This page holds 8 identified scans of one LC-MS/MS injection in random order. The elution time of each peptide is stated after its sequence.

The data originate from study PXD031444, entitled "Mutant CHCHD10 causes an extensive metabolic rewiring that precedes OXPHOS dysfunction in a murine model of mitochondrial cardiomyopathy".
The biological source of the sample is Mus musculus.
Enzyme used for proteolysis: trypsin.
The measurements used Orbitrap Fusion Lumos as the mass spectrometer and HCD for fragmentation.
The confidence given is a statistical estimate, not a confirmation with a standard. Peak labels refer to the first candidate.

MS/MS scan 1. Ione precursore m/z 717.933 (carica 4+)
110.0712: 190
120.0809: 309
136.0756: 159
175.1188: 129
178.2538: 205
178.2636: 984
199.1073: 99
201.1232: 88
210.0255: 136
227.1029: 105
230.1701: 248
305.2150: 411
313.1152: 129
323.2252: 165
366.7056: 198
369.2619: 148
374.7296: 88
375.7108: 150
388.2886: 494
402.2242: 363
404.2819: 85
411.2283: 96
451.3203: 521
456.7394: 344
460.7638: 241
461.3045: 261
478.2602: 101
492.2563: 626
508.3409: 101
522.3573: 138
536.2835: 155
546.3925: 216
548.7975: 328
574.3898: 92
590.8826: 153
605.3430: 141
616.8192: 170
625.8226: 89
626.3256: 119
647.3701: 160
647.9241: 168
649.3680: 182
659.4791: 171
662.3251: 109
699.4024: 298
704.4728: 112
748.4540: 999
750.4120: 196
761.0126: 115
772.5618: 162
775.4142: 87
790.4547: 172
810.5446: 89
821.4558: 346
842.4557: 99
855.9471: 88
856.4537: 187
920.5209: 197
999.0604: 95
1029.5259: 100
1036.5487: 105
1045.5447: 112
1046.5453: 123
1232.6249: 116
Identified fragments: 451.3203: y1 +K[+304.2071] | 522.3573: y2 +A | 748.4540: y4 +PE | 374.7296: y4++ | 590.8826: y5++ +K[+304.2071] | 536.2835: b2 +[+304.2071]-C[+57.0215]A | 649.3680: b3 +L | 750.4120: b4 +T | 821.4558: b5 +A | 920.5209: b6 +V | 1232.6249: b9-H2O | 659.4791: internal LLK[+304.2071] | 772.5618: internal LLLK[+304.2071] | 305.2150: whole tag
ID: [+304.2071]-C[+57.0215]ALTAVDQSVLLLK[+304.2071]PEAK[+304.2071] 99%
tR = 89.9 min

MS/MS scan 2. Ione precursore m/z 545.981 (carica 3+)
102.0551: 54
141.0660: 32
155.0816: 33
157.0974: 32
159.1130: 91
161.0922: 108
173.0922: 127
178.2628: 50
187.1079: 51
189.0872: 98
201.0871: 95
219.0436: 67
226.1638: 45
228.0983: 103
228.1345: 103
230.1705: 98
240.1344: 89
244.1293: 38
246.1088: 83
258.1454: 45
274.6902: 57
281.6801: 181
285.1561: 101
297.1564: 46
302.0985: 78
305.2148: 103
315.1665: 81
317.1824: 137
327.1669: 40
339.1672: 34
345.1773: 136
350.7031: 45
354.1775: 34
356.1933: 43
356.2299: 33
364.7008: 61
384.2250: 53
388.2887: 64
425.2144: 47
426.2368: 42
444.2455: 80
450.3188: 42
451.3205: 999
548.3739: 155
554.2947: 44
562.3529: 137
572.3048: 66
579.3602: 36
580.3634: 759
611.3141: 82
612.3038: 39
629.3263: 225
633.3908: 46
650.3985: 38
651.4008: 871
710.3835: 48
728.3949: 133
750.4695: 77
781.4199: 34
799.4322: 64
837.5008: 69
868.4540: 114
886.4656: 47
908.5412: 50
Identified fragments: 451.3205: y1 +K[+304.2071] | 226.1638: y1++ | 580.3634: y2 +E | 651.4008: y3 +A | 750.4695: y4 +V | 837.5008: y5 +S | 908.5412: y6 +A | 189.0872: b2 +TS | 246.1088: b3 +G | 345.1773: b4 +V | 444.2455: b5 +V | 572.3048: b6 +Q | 629.3263: b7 +G | 728.3949: b8 +V | 799.4322: b9 +A | 886.4656: b10 +S | 562.3529: y2-H2O | 281.6801: y2-H2O++ | 633.3908: y3-H2O | 228.0983: b3-H2O | 327.1669: b4-H2O | 426.2368: b5-H2O | 554.2947: b6-H2O | 611.3141: b7-H2O | 612.3038: b7-NH3 | 710.3835: b8-H2O | 781.4199: b9-H2O | 868.4540: b10-H2O | 161.0922: a2 | 317.1824: a4 | 157.0974: internal GV | 159.1130: internal SV-CO | 173.0922: internal AE-CO | 187.1079: internal SV | 201.0871: internal AE | 228.1345: internal VQ | 240.1344: internal VAS-H2O | 244.1293: internal SGV | 258.1454: internal VAS | 285.1561: internal VQG | 315.1665: internal GVAS | 356.1933: internal QGVA | 384.2250: internal GVVQ | 102.0551: immonium E | 305.2148: whole tag
ID: TSGVVQGVASVAEK[+304.2071] 99%
tR = 46.4 min

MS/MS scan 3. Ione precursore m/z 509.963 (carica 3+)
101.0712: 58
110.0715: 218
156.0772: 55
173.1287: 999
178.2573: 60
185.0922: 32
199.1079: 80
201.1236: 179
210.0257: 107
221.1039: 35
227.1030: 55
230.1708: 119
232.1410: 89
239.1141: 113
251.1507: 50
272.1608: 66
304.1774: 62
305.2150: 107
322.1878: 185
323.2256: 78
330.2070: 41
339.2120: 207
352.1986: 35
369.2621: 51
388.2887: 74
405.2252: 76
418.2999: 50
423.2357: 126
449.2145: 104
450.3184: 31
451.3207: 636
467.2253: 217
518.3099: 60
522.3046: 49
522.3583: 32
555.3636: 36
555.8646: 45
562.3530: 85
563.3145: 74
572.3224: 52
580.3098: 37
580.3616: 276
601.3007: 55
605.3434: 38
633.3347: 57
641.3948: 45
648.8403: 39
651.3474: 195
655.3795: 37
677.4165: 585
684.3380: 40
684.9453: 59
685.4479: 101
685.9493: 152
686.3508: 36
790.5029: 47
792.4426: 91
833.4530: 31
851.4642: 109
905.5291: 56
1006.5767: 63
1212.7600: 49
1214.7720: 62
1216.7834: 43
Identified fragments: 451.3207: y1 +K[+304.2071] | 580.3616: y2 +E | 677.4165: y3 +P | 339.2120: y3++ | 792.4426: y4 +D | 905.5291: y5 +L | 1006.5767: y6 +T | 572.3224: y7++ +H | 201.1236: b2 +TV | 272.1608: b3 +A | 522.3046: b5 +IH | 851.4642: b8 +TLD | 562.3530: y2-H2O | 330.2070: y3-H2O++ | 563.3145: y7-H2O++ | 655.3795: y9-H2O++ | 605.3434: b6-H2O | 833.4530: b8-H2O | 173.1287: a2 | 199.1079: internal PE-CO | 221.1039: internal HT-H2O | 227.1030: internal PE | 239.1141: internal HT | 251.1507: internal IH | 322.1878: internal AIH | 352.1986: internal IHT | 423.2357: internal AIHT | 467.2253: internal HTLD | 110.0715: immonium H | 305.2150: whole tag
ID: TVAIHTLDPEK[+304.2071] 99%
tR = 33.9 min

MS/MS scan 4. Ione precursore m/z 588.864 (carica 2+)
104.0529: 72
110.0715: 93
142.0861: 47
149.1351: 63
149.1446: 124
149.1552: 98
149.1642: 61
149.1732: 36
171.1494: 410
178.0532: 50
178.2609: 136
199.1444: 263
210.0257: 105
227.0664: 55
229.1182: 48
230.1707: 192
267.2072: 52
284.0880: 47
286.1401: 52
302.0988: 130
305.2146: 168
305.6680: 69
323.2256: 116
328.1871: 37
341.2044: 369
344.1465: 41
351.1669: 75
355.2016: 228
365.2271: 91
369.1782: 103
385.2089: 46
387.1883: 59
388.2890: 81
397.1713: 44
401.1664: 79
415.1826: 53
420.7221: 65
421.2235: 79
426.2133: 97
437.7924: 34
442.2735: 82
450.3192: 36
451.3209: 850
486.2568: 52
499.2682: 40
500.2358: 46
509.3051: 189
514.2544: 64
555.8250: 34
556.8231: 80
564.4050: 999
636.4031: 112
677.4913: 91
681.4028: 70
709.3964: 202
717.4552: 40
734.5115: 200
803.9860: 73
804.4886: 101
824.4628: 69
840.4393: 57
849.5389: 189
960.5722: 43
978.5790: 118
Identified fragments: 451.3209: y1 +K[+304.2071] | 564.4050: y2 +L | 677.4913: y3 +I | 734.5115: y4 +G | 849.5389: y5 +D | 978.5790: y6 +E | 199.1444: b2 +VV | 328.1871: b3 +E | 500.2358: b5 +DG | 960.5722: y6-H2O | 171.1494: a2 | 229.1182: internal VE | 284.0880: internal EDG-H2O | 286.1401: internal DGI | 302.0988: internal EDG | 344.1465: internal VED | 401.1664: internal VEDG | 415.1826: internal EDGI | 305.2146: whole tag
ID: VVEDGILK[+304.2071] 99%
tR = 38.6 min

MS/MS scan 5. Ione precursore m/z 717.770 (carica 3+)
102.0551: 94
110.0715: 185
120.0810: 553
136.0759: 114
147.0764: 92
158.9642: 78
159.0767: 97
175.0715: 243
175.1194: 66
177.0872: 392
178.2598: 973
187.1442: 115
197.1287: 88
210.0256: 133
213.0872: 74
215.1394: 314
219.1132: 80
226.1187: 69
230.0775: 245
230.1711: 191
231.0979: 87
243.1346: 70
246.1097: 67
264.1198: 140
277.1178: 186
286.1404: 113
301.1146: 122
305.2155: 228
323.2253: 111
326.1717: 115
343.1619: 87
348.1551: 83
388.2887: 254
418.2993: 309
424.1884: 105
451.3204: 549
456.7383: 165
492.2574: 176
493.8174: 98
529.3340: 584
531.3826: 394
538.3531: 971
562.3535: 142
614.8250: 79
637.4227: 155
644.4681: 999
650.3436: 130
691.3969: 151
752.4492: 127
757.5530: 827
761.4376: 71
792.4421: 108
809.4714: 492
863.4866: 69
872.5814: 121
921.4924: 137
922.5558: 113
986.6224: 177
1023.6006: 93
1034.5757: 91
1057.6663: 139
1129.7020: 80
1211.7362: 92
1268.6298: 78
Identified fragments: 451.3204: y1 +K[+304.2071] | 538.3531: y2 +S | 637.4227: y3 +V | 752.4492: y4 +D | 809.4714: y5 +G | 922.5558: y6 +L | 1023.6006: y7 +T | 418.2993: b1 +[+304.2071]-L | 531.3826: b2 +L | 644.4681: b3 +L | 757.5530: b4 +I | 872.5814: b5 +N[+0.9840] | 986.6224: b6 +N | 1057.6663: b7 +A | 792.4421: y5-NH3 | 1211.7362: b9-H2O | 187.1442: internal TL-CO | 197.1287: internal TL-H2O | 215.1394: internal TL | 230.0775: internal N[+0.9840]N | 286.1404: internal LGD | 301.1146: internal N[+0.9840]NA | 343.1619: internal IN[+0.9840]N | 305.2155: whole tag
ID: [+304.2071]-LLLIN[+0.9840]NAATLGDVSK[+304.2071] 98%
tR = 90.2 min

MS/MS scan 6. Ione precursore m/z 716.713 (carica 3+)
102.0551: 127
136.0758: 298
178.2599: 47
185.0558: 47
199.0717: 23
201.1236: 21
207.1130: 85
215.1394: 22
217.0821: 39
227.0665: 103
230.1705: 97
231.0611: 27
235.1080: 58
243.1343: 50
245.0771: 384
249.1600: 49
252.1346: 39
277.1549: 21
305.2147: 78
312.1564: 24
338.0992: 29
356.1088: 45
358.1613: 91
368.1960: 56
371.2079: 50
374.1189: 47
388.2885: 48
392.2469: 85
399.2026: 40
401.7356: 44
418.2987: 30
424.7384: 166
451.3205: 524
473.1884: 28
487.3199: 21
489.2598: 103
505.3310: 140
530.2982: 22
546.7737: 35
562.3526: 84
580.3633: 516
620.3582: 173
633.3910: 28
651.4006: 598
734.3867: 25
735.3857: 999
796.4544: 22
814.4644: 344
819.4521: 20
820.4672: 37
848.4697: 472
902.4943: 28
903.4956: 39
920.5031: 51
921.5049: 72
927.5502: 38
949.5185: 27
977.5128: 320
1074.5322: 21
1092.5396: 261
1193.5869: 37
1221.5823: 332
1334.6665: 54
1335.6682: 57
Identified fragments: 451.3205: y1 +K[+304.2071] | 580.3633: y2 +Q[+0.9840] | 651.4006: y3 +A | 814.4644: y4 +Y | 927.5502: y5 +L | 392.2469: b1 +[+304.2071]-S | 505.3310: b2 +I | 620.3582: b3 +D | 735.3857: b4 +D | 848.4697: b5 +L | 977.5128: b6 +E | 1092.5396: b7 +D | 1221.5823: b8 +E | 1334.6665: b9 +L | 562.3526: y2-H2O | 633.3910: y3-H2O | 796.4544: y4-H2O | 487.3199: b2-H2O | 1074.5322: b7-H2O | 949.5185: a6 | 1193.5869: a8 | 207.1130: internal YA-CO | 215.1394: internal LE-CO | 217.0821: internal ED-CO | 227.0665: internal ED-H2O | 231.0611: internal DD | 235.1080: internal YA | 243.1343: internal LE | 245.0771: internal ED | 249.1600: internal LY-CO | 277.1549: internal LY | 356.1088: internal EDE-H2O | 358.1613: internal DLE | 374.1189: internal EDE | 473.1884: internal DDLE | 102.0551: immonium E | 136.0758: immonium Y | 305.2147: whole tag | 1335.6682: b9 M+1
ID: [+304.2071]-SIDDLEDELYAQ[+0.9840]K[+304.2071] 99%
tR = 81.9 min

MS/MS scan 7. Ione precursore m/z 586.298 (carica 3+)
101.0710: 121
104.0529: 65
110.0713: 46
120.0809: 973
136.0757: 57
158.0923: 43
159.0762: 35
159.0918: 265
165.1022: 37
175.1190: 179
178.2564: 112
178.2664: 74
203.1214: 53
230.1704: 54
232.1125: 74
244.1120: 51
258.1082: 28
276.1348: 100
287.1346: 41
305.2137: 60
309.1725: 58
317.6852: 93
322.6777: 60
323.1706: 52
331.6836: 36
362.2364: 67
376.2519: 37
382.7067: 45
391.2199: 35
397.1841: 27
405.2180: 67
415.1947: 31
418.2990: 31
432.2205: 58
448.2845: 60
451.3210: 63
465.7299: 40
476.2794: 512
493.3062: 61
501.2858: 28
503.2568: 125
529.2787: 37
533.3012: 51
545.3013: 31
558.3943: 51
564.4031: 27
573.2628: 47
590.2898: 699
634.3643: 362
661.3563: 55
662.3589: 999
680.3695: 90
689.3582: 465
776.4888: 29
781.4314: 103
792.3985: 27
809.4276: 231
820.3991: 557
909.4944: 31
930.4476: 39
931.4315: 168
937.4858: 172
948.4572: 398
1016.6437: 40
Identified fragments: 175.1190: y1 +R | 432.2205: y3 +QE | 503.2568: y4 +A | 590.2898: y5 +S | 689.3582: y6 +V | 820.3991: y7 +M | 948.4572: y8 +Q | 362.2364: b1 +[+304.2071]-G | 476.2794: b2 +N | 662.3589: b3 +W | 809.4276: b4 +F | 937.4858: b5 +Q | 158.0923: y1-NH3 | 287.1346: y2-NH3 | 415.1947: y3-NH3 | 573.2628: y5-NH3 | 930.4476: y8-H2O | 931.4315: y8-NH3 | 465.7299: y8-H2O++ | 792.3985: b4-NH3 | 448.2845: a2 | 634.3643: a3 | 781.4314: a4 | 909.4944: a5 | 159.0762: internal SA | 258.1082: internal QE | 276.1348: internal FQ | 101.0710: immonium Q | 104.0529: immonium M | 120.0809: immonium F | 159.0918: immonium W | 305.2137: whole tag
ID: [+304.2071]-GNWFQMVSAQER 99%
tR = 73.6 min

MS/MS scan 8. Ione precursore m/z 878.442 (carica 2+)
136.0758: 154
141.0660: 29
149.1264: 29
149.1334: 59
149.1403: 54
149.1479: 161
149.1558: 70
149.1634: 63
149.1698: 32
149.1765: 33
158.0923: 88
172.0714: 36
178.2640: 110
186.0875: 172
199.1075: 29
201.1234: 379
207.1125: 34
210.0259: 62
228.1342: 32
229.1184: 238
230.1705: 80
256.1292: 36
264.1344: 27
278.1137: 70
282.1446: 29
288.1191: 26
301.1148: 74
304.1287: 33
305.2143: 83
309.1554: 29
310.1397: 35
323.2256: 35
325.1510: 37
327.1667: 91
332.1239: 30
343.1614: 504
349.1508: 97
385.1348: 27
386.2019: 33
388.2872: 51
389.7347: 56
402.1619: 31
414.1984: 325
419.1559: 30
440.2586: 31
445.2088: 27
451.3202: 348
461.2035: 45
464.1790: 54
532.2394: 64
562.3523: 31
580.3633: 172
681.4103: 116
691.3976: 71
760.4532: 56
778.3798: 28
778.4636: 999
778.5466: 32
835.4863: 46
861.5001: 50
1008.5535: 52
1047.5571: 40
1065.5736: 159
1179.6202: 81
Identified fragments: 451.3202: y1 +K[+304.2071] | 580.3633: y2 +E | 681.4103: y3 +T | 778.4636: y4 +P | 1008.5535: y6 +ET | 1065.5736: y7 +G | 1179.6202: y8 +N | 229.1184: b2 +DI | 343.1614: b3 +N | 414.1984: b4 +A | 562.3523: y2-H2O | 760.4532: y4-H2O | 861.5001: y5-H2O | 1047.5571: y7-H2O | 325.1510: b3-H2O | 201.1234: a2 | 386.2019: a4 | 158.0923: internal NA-CO | 172.0714: internal NG | 186.0875: internal NA | 199.1075: internal TP | 228.1342: internal IN | 278.1137: internal YN | 288.1191: internal GET | 301.1148: internal NGE | 349.1508: internal NAY | 402.1619: internal NGET | 464.1790: internal YNGE | 136.0758: immonium Y | 305.2143: whole tag
ID: DINAYNGETPTEK[+304.2071] 99%
tR = 28.8 min